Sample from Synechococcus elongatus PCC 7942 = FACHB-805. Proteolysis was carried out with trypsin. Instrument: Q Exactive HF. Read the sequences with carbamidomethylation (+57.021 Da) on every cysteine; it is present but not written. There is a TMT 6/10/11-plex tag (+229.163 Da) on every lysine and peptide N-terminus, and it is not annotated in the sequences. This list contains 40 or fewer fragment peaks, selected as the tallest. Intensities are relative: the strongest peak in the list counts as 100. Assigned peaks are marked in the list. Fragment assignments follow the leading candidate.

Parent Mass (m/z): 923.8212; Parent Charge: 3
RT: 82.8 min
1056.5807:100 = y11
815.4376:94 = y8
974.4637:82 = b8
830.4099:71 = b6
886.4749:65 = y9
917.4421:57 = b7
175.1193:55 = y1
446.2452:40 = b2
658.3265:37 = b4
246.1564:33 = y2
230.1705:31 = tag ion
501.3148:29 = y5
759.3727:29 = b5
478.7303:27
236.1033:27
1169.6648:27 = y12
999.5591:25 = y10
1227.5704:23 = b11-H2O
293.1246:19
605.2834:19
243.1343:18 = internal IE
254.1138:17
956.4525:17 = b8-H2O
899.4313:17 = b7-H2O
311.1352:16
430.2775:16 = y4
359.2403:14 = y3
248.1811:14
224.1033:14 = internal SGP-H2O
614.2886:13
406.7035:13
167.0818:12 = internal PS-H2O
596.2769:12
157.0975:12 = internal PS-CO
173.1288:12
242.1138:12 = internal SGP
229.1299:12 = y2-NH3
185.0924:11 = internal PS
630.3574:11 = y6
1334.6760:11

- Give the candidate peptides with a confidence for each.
  SEPDTASGPSSIELLGLAGQEAAIAR, probability 0.99

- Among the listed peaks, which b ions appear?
  b2, b4, b5, b6, b7 and b8.

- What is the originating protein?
  Probable cytosol aminopeptidase (pepA, O06865), residues 140 to 165; number of other genes with the same peptide: 1.

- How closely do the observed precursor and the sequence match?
  Error in ppm: +0.8 (calculated m/z 923.8204).